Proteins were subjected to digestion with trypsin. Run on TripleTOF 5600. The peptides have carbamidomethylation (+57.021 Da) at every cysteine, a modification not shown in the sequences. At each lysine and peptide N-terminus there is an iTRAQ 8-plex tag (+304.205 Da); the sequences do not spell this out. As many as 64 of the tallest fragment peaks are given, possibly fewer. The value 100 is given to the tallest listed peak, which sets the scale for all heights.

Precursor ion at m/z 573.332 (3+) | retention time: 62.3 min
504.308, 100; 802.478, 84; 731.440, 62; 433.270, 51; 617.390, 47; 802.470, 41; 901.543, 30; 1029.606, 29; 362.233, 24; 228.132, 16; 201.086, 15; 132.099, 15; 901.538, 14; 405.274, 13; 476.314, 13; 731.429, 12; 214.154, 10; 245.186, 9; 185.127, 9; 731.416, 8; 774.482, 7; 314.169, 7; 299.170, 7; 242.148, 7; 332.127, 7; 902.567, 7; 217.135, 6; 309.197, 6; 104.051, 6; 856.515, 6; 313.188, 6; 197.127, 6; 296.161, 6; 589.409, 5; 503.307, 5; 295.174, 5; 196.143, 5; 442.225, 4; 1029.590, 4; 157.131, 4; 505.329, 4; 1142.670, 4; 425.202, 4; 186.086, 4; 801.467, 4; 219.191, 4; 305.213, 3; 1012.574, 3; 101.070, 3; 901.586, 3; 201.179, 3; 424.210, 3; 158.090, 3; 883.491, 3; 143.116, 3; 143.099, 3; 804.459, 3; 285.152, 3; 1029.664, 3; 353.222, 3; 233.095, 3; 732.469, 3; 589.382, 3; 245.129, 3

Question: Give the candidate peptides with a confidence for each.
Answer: GAALNAVQIAEMLL
Reliability: 99%

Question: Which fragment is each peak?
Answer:
imm Q	101.070
imm M	104.051
y1	132.099
internal-NA-CO	158.090
internal-AL	185.127
internal-NA	186.086
internal-AE	201.086
internal-QI-CO	214.154
internal-ML-CO	217.135
internal-LN	228.132
internal-QI	242.148
internal-ML	245.129
y2	245.186
internal-NAV	285.152
internal-IAE-H2O	296.161
internal-ALN	299.170
intact tag	305.213
internal-QIA	313.188
internal-IAE	314.169
internal-AEM	332.127
b1	362.233
a2	405.274
b2	433.270
internal-QIAE	442.225
a3	476.314
b3	504.308
b4	617.390
b5	731.440
b6	802.470
b7	901.543
b8-NH3	1012.574
b8	1029.606
b9	1142.670

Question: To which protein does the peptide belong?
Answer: aspartate-semialdehyde dehydrogenase (Ahy_A03g010781, A0A445DNJ6), residues 363 to 376; it is shared, with other genes numbering 1.

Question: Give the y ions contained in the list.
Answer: y1 and y2.

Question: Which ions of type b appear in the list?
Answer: b1, b2, b3, b4, b5, b6, b7, b8 and b9.

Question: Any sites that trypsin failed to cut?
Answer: No, none.